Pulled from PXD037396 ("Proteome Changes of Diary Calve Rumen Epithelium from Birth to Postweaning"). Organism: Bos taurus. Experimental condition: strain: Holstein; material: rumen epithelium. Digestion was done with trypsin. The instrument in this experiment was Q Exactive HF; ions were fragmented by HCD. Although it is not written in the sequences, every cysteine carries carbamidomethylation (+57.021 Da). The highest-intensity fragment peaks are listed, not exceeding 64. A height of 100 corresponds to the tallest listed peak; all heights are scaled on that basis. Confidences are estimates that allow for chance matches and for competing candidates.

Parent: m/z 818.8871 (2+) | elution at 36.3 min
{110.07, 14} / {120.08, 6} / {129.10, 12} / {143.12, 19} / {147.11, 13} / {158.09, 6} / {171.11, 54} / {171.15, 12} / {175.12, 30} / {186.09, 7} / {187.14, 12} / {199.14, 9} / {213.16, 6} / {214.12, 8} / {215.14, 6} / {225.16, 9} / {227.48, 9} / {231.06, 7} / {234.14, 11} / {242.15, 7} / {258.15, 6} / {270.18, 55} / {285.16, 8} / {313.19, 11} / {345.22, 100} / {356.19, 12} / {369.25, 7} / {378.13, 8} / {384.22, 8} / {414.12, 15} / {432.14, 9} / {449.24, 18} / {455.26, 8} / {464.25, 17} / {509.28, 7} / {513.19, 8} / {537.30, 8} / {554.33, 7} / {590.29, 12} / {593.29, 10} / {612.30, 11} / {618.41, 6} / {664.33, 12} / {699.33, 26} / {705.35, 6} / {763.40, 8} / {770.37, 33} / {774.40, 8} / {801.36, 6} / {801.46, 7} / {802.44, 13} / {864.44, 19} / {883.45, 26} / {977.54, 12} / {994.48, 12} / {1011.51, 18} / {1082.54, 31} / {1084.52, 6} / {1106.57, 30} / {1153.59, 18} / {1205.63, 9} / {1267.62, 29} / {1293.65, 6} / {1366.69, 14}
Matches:
#1 DDNSVELTVAEGPYK [99%]
PTMs: none | Calculated monoisotopic mass: 1635.7628 Da | Intensity explained: 19% | Bond coverage: 10 of 14 | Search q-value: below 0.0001 | From protein: Neutral alpha-glucosidase AB (GANAB, F1N6Y1) | Position in protein: 134-148 | Order taken from the database: N3-S4, G12-Y14
Peak annotations: 147.11 -> y1 | 464.25 -> y4 | 593.29 -> y5 | 664.33 -> y6 | 763.40 -> y7 | 864.44 -> y8 | 977.54 -> y9 | 1106.57 -> y10 | 1205.63 -> y11 | 231.06 -> b2 | 432.14 -> b4 | 129.10 -> y1-H2O | 414.12 -> b4-H2O | 513.19 -> b5-H2O